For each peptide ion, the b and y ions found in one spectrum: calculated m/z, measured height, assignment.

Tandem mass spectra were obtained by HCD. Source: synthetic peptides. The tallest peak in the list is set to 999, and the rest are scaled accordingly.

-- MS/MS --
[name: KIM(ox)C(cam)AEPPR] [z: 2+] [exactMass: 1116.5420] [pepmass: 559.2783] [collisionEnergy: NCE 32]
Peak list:
peak 369.224 I=999 <y3>
peak 876.370 I=467 <y7>
peak 729.335 I=403 <y6>
peak 749.332 I=274 <b6>
peak 989.454 I=210 <y8>
peak 569.304 I=193 <y5>
peak 438.689 I=161 <y7^2>
peak 498.267 I=145 <y4>
peak 175.119 I=113 <y1>
peak 242.186 I=113 <b2>
peak 495.231 I=81 <y8^2>
peak 272.172 I=48 <y2>
peak 389.222 I=48 <b3>
peak 620.289 I=32 <b5>
peak 846.385 I=32 <b7>

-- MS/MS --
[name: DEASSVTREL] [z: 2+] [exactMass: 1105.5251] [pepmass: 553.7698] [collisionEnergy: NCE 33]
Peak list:
peak 245.077 I=999 <b2>
peak 791.426 I=739 <y7>
peak 862.463 I=619 <y8>
peak 704.394 I=480 <y6>
peak 518.293 I=330 <y4>
peak 316.114 I=230 <b3>
peak 617.362 I=230 <y5>
peak 417.246 I=70 <y3>
peak 132.102 I=30 <y1>
peak 403.146 I=30 <b4>
peak 846.395 I=20 <b8>
peak 975.438 I=20 <b9>

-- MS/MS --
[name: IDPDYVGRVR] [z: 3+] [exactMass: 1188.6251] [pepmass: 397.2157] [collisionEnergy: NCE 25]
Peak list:
peak 481.264 I=999 <y8^2>
peak 375.224 I=150 <y6^2>
peak 538.778 I=140 <y9^2>
peak 229.118 I=80 <b2>
peak 432.738 I=80 <y7^2>
peak 175.119 I=10 <y1>

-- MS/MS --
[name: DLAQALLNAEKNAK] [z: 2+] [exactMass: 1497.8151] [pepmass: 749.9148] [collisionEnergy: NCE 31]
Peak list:
peak 887.495 I=999 <y8>
peak 1071.616 I=883 <y10>
peak 229.118 I=859 <b2>
peak 1000.579 I=790 <y9>
peak 774.410 I=767 <y7>
peak 635.859 I=651 <y12^2>
peak 499.251 I=604 <b5>
peak 300.155 I=465 <b3>
peak 600.341 I=372 <y11^2>
peak 428.214 I=349 <b4>
peak 612.335 I=279 <b6>
peak 460.288 I=232 <y4>
peak 660.367 I=232 <y6>
peak 332.193 I=209 <y3>
peak 1199.674 I=209 <y11>
peak 589.330 I=163 <y5>
peak 147.113 I=139 <y1>
peak 692.401 I=139 <y13^2>
peak 1270.711 I=139 <y12>
peak 536.311 I=116 <y10^2>
peak 218.150 I=93 <y2>
peak 725.419 I=93 <b7>
peak 500.793 I=70 <y9^2>
peak 910.499 I=70 <b9>
peak 1352.717 I=70 <b13>
peak 1281.680 I=46 <b12>

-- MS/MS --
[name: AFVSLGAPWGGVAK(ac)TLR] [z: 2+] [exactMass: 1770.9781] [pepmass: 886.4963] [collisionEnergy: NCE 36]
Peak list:
peak 1126.637 I=999 <y10>
peak 1254.695 I=350 <y12>
peak 843.505 I=200 <y8>
peak 219.113 I=180 <b2>
peak 1197.674 I=110 <y11>
peak 1029.584 I=90 <y9>
peak 1454.811 I=80 <y14>
peak 175.119 I=50 <y1>
peak 630.393 I=50 <y5>
peak 1367.779 I=50 <y13>
peak 318.181 I=40 <b3>
peak 786.483 I=40 <y7>
peak 389.251 I=30 <y3>
peak 405.213 I=30 <b4>
peak 563.822 I=30 <y10^2>
peak 288.203 I=20 <y2>
peak 559.356 I=20 <y4>
peak 729.462 I=20 <y6>

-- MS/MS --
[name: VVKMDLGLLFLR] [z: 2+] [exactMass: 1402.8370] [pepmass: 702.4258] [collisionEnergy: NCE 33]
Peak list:
peak 603.357 I=999 <y10^2>
peak 1077.613 I=839 <y9>
peak 946.572 I=579 <y8>
peak 718.461 I=360 <y6>
peak 1205.708 I=340 <y10>
peak 831.545 I=320 <y7>
peak 652.892 I=150 <y11^2>
peak 458.280 I=130 <b4>
peak 199.144 I=110 <b2>
peak 175.119 I=90 <y1>
peak 548.355 I=90 <y4>
peak 435.271 I=80 <y3>
peak 573.307 I=70 <b5>
peak 661.440 I=60 <y5>
peak 327.239 I=50 <b3>
peak 686.391 I=40 <b6>
peak 288.203 I=30 <y2>
peak 856.496 I=20 <b8>
peak 1304.776 I=10 <y11>

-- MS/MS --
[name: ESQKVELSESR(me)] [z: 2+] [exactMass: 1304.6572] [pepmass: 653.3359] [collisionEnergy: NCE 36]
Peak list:
peak 833.436 I=999 <y7>
peak 734.368 I=889 <y6>
peak 605.325 I=320 <y5>
peak 961.531 I=310 <y8>
peak 276.167 I=280 <y2>
peak 492.241 I=210 <y4>
peak 481.269 I=110 <y8^2>
peak 189.135 I=80 <y1>
peak 572.304 I=80 <b5>
peak 405.209 I=50 <y3>
peak 217.082 I=40 <b2>
peak 345.140 I=40 <b3>
peak 588.815 I=40 <y10^2>
peak 1089.590 I=40 <y9>
peak 417.222 I=20 <y7^2>
peak 473.235 I=20 <b4>
peak 701.346 I=20 <b6>

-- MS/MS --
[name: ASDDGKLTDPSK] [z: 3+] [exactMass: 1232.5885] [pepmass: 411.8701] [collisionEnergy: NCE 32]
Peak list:
peak 331.198 I=999 <y3>
peak 234.145 I=270 <y2>
peak 147.113 I=240 <y1>
peak 660.356 I=210 <y6>
peak 159.076 I=140 <b2>
peak 547.272 I=120 <y5>
peak 581.783 I=70 <y11^2>
peak 423.240 I=60 <y8^2>
peak 446.225 I=50 <y4>
peak 480.753 I=50 <y9^2>
peak 538.267 I=50 <y10^2>
peak 845.473 I=40 <y8>
peak 788.451 I=20 <y7>
peak 960.500 I=20 <y9>

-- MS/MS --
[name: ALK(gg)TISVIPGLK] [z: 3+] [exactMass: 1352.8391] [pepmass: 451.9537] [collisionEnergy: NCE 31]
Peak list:
peak 414.271 I=999 <y4>
peak 713.456 I=300 <y7>
peak 527.355 I=230 <y5>
peak 626.424 I=90 <y6>
peak 207.639 I=80 <y4^2>
peak 827.499 I=80 <b7>
peak 159.113 I=70 <y3^2>
peak 317.218 I=70 <y3>
peak 185.128 I=60 <b2>
peak 728.430 I=60 <b6>
peak 147.113 I=50 <y1>
peak 260.197 I=50 <y2>
peak 427.266 I=50 <b3>
peak 641.398 I=30 <b5>
peak 826.540 I=30 <y8>
peak 264.181 I=20 <y5^2>
peak 585.366 I=20 <y10^2>
peak 927.587 I=20 <y9>
peak 214.137 I=10 <b3^2>

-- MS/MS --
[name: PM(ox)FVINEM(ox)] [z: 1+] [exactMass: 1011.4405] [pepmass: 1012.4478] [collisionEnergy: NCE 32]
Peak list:
peak 245.095 I=999 <b2>
peak 491.232 I=999 <b4>
peak 392.164 I=979 <b3>
peak 604.316 I=250 <b5>
peak 409.139 I=160 <y3>
peak 295.096 I=110 <y2>
peak 166.053 I=90 <y1>
peak 522.223 I=90 <y4>
peak 718.359 I=90 <b6>
peak 847.402 I=90 <b7>

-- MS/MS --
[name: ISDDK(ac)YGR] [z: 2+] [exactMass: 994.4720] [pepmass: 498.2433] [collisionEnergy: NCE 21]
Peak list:
peak 882.395 I=999 <y7>
peak 795.363 I=849 <y6>
peak 201.123 I=390 <b2>
peak 441.701 I=190 <y7^2>
peak 395.204 I=170 <y3>
peak 680.336 I=170 <y5>
peak 565.309 I=120 <y4>
peak 232.140 I=100 <y2>
peak 398.185 I=100 <y6^2>
peak 431.177 I=60 <b4>
peak 316.150 I=50 <b3>
peak 601.283 I=50 <b5>
peak 764.346 I=40 <b6>
peak 175.119 I=30 <y1>

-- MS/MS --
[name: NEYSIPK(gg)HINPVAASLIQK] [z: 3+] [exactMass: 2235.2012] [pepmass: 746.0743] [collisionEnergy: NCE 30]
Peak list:
peak 815.475 I=999 <y14^2>
peak 244.093 I=400 <b2>
peak 926.567 I=200 <y9>
peak 997.065 I=190 <y17^2>
peak 407.156 I=180 <b3>
peak 915.533 I=160 <y16^2>
peak 730.446 I=130 <y7>
peak 872.017 I=110 <y15^2>
peak 1040.610 I=110 <y10>
peak 275.171 I=90 <y2>
peak 494.188 I=90 <b4>
peak 645.880 I=70 <y12^2>
peak 147.113 I=60 <y1>
peak 388.255 I=60 <y3>
peak 463.787 I=60 <y9^2>
peak 659.409 I=60 <y6>
peak 1153.694 I=50 <y11>
peak 1290.753 I=50 <y12>
peak 588.372 I=40 <y5>
peak 766.949 I=30 <y13^2>
peak 501.340 I=20 <y4>

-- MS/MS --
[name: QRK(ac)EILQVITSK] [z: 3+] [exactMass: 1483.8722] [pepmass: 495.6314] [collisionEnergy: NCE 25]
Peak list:
peak 675.404 I=999 <y6>
peak 697.399 I=699 <b5>
peak 547.345 I=619 <y5>
peak 788.488 I=430 <y7>
peak 349.203 I=410 <b5^2>
peak 448.277 I=360 <y4>
peak 584.315 I=320 <b4>
peak 469.775 I=270 <b7^2>
peak 405.745 I=260 <b6^2>
peak 810.483 I=240 <b6>
peak 292.661 I=160 <b4^2>
peak 394.747 I=140 <y7^2>
peak 519.309 I=130 <b8^2>
peak 234.145 I=100 <y2>
peak 938.542 I=90 <b7>
peak 338.205 I=70 <y6^2>
peak 901.572 I=50 <y8>
peak 678.914 I=40 <y11^2>
peak 147.113 I=30 <y1>
peak 274.176 I=30 <y5^2>
peak 575.851 I=30 <b9^2>
peak 285.167 I=10 <b2>
peak 455.272 I=10 <b3>
peak 600.864 I=10 <y10^2>